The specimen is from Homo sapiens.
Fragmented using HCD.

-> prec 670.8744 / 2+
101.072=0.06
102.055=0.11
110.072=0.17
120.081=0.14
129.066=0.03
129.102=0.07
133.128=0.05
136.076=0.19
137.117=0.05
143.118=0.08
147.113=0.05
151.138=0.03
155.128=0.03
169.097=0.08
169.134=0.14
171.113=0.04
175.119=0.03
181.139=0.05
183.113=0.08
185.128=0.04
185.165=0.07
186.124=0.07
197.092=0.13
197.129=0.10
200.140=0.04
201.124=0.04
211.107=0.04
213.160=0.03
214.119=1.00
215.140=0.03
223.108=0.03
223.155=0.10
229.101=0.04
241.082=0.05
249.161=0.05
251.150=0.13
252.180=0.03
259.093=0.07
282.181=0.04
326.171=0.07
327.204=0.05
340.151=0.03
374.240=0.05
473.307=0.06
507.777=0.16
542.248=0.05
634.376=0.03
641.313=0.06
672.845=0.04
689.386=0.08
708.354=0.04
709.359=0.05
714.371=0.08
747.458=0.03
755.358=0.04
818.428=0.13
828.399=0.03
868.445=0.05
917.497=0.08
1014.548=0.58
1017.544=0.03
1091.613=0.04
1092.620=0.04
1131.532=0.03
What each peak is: y1+ +K = 147.113, y3+ +NL = 374.240, y4+ +V = 473.307, y6+ +SE = 689.386, y7+ +E = 818.428, y8+ +V = 917.497, y9+ +P = 1014.548, y9++ = 507.777, b2+ +VN = 214.119, b3+ +I = 327.204, b8+ = 868.445, y1-H2O+ = 129.102, b2-NH3+ = 197.092, a2+ = 186.124, internal PV-CO = 169.134, internal PV = 197.129, internal PVE = 326.171, internal PVESE = 542.248, internal PVESEV = 641.313, Imm-E = 102.055
Ranking:
* VNIPVESEVNLK | secure
Precursor mass error: -0.4 ppm
Share of listed intensity explained: 55%
Backbone bonds with an ion: 8 of 11
Measured neutral mass: 1339.734 Da
Stretches of unproven order: V1-N2, S7-E8, N10-L11